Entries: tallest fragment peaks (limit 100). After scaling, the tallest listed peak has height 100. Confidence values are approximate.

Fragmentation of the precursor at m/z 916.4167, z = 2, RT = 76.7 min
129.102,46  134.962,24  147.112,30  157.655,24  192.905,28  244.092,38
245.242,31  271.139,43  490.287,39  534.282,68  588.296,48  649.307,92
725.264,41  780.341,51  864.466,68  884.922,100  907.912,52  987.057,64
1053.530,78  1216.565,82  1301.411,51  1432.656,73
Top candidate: GVNEDTYSGFLDC(cam)ARK 90%
Modifications: carbamidomethylation on C13
Elemental formula: C77H118N22O28S
Theoretical neutral mass: 1830.8207 Da
Mass error: -1.0 ppm
Matched intensity: 45%
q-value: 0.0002
Protein's organism: Mus musculus
Interpreted peaks: 129.102 a2, 147.112 y1, 244.092 int NE, 271.139 b3, 534.282 y4, 649.307 y5, 907.912 prec-NH3²⁺, 1216.565 y10, 1432.656 y12

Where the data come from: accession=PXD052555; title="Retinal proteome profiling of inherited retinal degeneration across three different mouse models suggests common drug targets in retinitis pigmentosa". The sample under study is from Mus musculus. Experimental condition: material: retina; genotype: wild type; health: healthy; time: postnatal day 38; setting: dark rearing to postnatal day 28, then cyclic light rearing for 9 days; sex: female. Peptides were produced with trypsin as the protease. Instrument = Q Exactive; fragmentation = HCD.